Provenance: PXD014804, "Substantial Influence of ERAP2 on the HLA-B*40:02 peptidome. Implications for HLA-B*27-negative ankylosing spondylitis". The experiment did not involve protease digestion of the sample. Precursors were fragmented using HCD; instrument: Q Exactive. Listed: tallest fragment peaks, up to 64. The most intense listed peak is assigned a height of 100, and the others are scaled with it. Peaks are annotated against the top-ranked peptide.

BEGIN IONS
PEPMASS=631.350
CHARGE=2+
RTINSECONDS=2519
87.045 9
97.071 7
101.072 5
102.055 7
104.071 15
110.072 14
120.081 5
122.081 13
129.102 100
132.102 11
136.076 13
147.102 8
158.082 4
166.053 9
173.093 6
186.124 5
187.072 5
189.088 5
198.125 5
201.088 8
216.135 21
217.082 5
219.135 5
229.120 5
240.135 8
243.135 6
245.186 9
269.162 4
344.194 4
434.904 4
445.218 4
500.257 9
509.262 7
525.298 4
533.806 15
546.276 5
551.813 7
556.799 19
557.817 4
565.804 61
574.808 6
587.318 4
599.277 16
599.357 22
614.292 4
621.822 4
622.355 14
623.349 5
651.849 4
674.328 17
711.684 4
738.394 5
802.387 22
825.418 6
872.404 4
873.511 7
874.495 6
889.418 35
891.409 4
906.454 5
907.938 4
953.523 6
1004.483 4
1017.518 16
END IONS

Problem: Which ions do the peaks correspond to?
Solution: 132.102 = y1+, 245.186 = y2+, 546.276 = b4+, 674.328 = b5+, 802.387 = b6+, 889.418 = b7+, 445.218 = b7++, 1017.518 = b8+, 509.262 = b8++, 565.804 = b9++, 738.394 = b6-CH4SO+, 825.418 = b7-CH4SO+, 872.404 = b7-NH3+, 953.523 = b8-CH4SO+, 500.257 = b8-H2O++, 556.799 = b9-H2O++, 622.355 = precursor-H2O++, 344.194 = int. QSK, 101.072 = immonium Q, 102.055 = immonium E

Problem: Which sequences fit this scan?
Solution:
1. REM(ox)LQQSKIL [99%]

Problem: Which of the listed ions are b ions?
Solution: b4, b5, b6, b7, b8 and b9.

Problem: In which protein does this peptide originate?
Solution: Heat shock protein HSP 90-alpha (HSP90AA1, P07900), residues 400 to 409; it is shared, with other genes numbering 2.

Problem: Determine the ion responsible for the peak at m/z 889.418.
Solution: m/z 889.418 is due to b7+, that is, the first 7 residues (REMLQQS), charge 1+.